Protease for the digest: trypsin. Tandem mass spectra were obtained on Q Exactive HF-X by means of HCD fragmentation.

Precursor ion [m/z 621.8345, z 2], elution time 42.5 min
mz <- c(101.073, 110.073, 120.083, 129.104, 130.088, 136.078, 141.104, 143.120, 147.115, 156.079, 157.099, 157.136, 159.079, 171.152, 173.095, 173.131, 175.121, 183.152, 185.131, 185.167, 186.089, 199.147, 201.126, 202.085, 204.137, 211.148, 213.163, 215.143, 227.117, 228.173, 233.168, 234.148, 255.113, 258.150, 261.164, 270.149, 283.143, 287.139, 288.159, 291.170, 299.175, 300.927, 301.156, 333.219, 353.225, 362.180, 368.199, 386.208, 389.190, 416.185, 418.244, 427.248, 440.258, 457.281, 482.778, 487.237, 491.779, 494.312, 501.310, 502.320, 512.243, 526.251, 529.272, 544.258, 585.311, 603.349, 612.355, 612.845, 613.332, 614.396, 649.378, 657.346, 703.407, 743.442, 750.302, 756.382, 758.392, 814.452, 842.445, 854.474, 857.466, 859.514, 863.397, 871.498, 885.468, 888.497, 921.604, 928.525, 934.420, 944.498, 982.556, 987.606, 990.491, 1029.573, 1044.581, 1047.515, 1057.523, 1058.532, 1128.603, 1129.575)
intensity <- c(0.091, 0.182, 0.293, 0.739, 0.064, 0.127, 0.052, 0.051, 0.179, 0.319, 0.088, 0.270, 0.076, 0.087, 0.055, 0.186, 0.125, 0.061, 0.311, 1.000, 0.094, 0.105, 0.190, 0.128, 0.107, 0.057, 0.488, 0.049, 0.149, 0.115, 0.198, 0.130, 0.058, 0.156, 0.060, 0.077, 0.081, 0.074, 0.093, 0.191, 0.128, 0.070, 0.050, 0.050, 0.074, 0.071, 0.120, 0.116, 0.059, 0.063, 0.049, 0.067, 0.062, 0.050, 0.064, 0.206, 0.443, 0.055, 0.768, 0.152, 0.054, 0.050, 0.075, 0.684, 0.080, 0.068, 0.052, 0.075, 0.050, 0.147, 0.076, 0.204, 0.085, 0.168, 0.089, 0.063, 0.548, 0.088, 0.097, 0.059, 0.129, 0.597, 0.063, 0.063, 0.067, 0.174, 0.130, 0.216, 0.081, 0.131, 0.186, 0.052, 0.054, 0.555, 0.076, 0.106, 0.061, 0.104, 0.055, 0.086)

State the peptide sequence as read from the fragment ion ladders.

Converting the precursor at m/z 621.8345 (2+) to neutral mass gives 1241.654 Da.

y ladder from the C-terminus, baseline water + proton = 19.018:
y1 156.079: +137.061 = H
y2 227.117: +71.038 = A
y4 487.237: +260.120 = perhaps L/I + M(+15.99), or P + Y (order unknown)
y5 544.258: +57.021 = G
y6 657.346: +113.088 = L/I
y7 758.392: +101.046 = T
y8 857.466: +99.074 = V
y9 944.498: +87.032 = S
y10 1058.532: +114.034 = N
y11 1129.575: +71.043 = A
Between the last y ion and the whole peptide (MH+): 113.09 = L/I

With a proton (1.007) as the starting point, the b ladder from the N-terminus reads:
b2 185.131: +184.124 = perhaps A + L/I (order unknown)
b3 299.175: +114.044 = N
b4 386.208: +87.033 = S

That gives LANSVTLG<gap 260.120>AH; these steps do not settle the rest. Mass does not tell L from I, so L stands for either.

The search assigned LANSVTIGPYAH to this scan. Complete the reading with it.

260.120 = PY (calculated 260.116)
Whole peptide: calculated 1241.640 Da, measured 1241.654.

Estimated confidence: very high
Assignments:
m/z 544.258: y5
m/z 758.392: y7
m/z 156.079: y1
m/z 185.131: b2
m/z 157.136: a2
m/z 487.237: y4
m/z 657.346: y6
m/z 110.073: Imm-H
m/z 227.117: y2
m/z 944.498: y9
m/z 857.466: y8
m/z 299.175: b3
m/z 136.078: Imm-Y
m/z 368.199: b4-H2O
m/z 386.208: b4
m/z 1058.532: y10
m/z 288.159: internal-SVT
m/z 1129.575: y11
m/z 283.143: internal-NSV-H2O
m/z 270.149: internal-SVT-H2O
m/z 301.156: internal-NSV